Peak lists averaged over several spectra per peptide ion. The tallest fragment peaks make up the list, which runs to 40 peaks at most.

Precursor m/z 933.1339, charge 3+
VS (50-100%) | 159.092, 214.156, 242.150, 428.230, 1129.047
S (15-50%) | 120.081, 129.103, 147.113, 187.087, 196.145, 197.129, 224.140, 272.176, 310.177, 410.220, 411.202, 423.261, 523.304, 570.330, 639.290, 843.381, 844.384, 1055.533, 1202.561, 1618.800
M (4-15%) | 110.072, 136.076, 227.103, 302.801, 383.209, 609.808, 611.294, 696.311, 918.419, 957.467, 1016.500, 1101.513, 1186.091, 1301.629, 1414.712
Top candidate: QLWIPEGFAHGFLVTSDEAEFIYK, 0.99
Chemical formula: C134H189N29O37; Matched intensity: 75%
Annotated peaks: imm. H = 110.072 | imm. F = 120.081 | y1-H2O = 129.103 | imm. Y = 136.076 | y1 = 147.113 | imm. W = 159.092 | a2 = 214.156 | b2-H2O = 224.140 | int(PE) = 227.103 | b2 = 242.150 | y2 = 310.177 | b3-H2O = 410.220 | b3-NH3 = 411.202 | y3 = 423.261 | b3 = 428.230 | b4-H2O = 523.304 | y4 = 570.330 | b11-H2O^2 = 609.808 | int(PEGFAH) = 639.290 | y9 = 1101.513 | y20^2 = 1129.047 | y10 = 1202.561 | y11 = 1301.629 | y12 = 1414.712 | y14 = 1618.800

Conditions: Taxonomy: Escherichia coli. The technique used to fragment the peptides was HCD.